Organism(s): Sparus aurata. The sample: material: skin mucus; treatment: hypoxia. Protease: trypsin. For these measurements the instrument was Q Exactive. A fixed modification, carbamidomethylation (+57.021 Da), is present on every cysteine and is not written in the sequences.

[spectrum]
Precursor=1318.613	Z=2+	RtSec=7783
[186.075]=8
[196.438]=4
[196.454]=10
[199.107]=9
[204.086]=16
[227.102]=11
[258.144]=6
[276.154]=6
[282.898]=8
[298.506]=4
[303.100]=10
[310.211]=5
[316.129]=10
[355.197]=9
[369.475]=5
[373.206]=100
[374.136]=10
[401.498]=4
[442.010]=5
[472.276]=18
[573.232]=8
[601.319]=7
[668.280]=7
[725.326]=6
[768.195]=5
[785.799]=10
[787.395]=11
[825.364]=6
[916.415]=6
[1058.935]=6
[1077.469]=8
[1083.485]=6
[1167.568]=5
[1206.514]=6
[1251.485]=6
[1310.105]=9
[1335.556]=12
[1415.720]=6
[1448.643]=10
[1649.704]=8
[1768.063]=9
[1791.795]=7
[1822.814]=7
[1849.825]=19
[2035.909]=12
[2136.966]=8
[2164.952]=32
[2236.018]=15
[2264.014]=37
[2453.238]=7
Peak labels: 199.107: internal PE-CO | 227.102: internal PE | 258.144: y2-H2O | 276.154: y2 | 303.100: b2 | 316.129: internal WE | 355.197: y3-H2O | 373.206: y3 | 374.136: b3 | 472.276: y4 | 573.232: b5 | 601.319: y5 | 668.280: b11^2+ | 787.395: y6 | 825.364: b14^2+ | 916.415: b16-H2O^2+ | 1077.469: b9 | 1167.568: y20^2+ | 1206.514: b10 | 1310.105: p-NH3^2+ | 1335.556: b11 | 1448.643: b12 | 1649.704: b14 | 1849.825: b16 | 2035.909: b17 | 2136.966: a18 | 2164.952: b18 | 2236.018: a19 | 2264.014: b19
Top hit: (ac)-MEAQANFSREEINSTVWEVPEK (confidence 0.99)
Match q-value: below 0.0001
Order taken from the database: M1-E2, Q4-A5, N6-R9, N13-S14, T15-V16, E21-K22